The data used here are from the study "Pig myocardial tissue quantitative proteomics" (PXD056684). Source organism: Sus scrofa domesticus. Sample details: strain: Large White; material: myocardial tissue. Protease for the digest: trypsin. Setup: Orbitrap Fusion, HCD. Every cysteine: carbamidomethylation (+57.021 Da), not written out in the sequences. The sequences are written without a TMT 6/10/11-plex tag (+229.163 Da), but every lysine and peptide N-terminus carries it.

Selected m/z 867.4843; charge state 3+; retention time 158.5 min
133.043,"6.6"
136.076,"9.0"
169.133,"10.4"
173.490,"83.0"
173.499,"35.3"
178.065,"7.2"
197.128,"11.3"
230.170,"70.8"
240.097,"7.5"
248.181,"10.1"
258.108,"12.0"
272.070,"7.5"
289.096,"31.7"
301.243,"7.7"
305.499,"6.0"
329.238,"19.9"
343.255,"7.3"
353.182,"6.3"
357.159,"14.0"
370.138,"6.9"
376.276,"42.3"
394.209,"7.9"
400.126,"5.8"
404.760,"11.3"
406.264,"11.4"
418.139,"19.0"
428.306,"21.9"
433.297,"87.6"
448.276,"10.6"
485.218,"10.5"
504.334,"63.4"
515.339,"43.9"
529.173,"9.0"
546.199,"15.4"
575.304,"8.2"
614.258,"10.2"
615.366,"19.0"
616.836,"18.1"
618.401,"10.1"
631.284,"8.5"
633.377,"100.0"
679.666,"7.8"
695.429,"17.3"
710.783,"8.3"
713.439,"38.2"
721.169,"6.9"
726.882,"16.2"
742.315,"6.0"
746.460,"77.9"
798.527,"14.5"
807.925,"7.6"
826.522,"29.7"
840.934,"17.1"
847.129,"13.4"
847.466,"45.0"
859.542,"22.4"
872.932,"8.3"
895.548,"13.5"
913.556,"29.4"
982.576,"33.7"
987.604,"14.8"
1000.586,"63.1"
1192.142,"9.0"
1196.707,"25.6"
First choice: VVSPTISSPVCQEQLIEAGK
Confidence in the match: 99%
Modified residues: only the fixed ones
Formula: C108[13C]8H196N26[15N]2O36S
Monoisotopic mass: 2599.4297 Da
Bond coverage: 15 of 19
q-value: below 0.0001
Explained peaks:
- 133.043: imm. C(cam)
- 169.133: internal PV-CO
- 197.128: internal PV
- 230.170: whole tag
- 240.097: internal QE-H2O
- 258.108: internal QE
- 289.096: internal CQ
- 301.243: a1
- 329.238: b1
- 357.159: internal PVC
- 376.276: y1
- 400.126: internal CQE-H2O
- 418.139: internal CQE
- 428.306: b2
- 433.297: y2
- 485.218: internal PVCQ
- 504.334: y3
- 515.339: b3
- 546.199: internal CQEQ
- 614.258: internal PVCQE
- 615.366: y4-H2O
- 633.377: y4
- 695.429: b5-H2O
- 713.439: b5
- 742.315: internal PVCQEQ
- 746.460: y5
- 798.527: a6
- 826.522: b6
- 859.542: y6
- 895.548: b7-H2O
- 913.556: b7
- 982.576: b8-H2O
- 987.604: y7
- 1000.586: b8
- 1196.707: b10